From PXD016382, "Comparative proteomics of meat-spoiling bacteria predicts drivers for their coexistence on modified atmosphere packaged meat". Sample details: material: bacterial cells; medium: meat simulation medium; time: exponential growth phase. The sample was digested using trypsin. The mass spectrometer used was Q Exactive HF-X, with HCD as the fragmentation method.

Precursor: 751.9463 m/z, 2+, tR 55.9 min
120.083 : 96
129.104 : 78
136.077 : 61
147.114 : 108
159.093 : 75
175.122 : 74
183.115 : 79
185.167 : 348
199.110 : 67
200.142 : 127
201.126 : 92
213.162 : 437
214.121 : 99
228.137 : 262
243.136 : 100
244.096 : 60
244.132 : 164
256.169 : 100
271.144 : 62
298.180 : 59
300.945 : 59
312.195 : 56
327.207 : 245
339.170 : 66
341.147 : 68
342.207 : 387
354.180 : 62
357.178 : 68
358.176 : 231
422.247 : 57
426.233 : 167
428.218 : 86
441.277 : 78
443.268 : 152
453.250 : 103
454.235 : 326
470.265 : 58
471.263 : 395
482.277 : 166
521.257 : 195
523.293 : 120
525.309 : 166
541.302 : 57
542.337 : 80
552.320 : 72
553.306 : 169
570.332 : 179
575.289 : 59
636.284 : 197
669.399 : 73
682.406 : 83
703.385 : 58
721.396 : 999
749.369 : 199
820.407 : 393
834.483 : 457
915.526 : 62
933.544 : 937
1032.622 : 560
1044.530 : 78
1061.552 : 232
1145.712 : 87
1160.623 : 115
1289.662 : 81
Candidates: {"SGVNLVVLPTTQFK": "90%"}
Modifications: none; Chemical formula: C69H115N17O20; Theoretical neutral mass: 1501.8504 Da; Error: +18.4 ppm; Explained intensity: 67%; Bond coverage: 9 of 13; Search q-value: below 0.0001; Observed mass: 1501.878 Da; Residues whose order the peaks leave open: S1-V3, P9-T10, Q12-F13
Fragment matches:
147.114: y1
422.247: y3
523.293: y4
721.396: y6
834.483: y7
933.544: y8
1032.622: y9
1145.712: y10
244.132: b3
358.176: b4
471.263: b5
570.332: b6
669.399: b7
129.104: y1-H2O
703.385: y6-H2O
341.147: b4-NH3
453.250: b5-H2O
454.235: b5-NH3
552.320: b6-H2O
553.306: b6-NH3
443.268: a5
542.337: a6
185.167: internal LV-CO
199.110: internal PT
200.142: internal NL-CO
213.162: internal LV
214.121: internal VN
228.137: internal NL
271.144: internal GVN
312.195: internal LPT
327.207: internal VNL
428.218: internal PTTQ
575.289: internal PTTQF
120.083: immonium F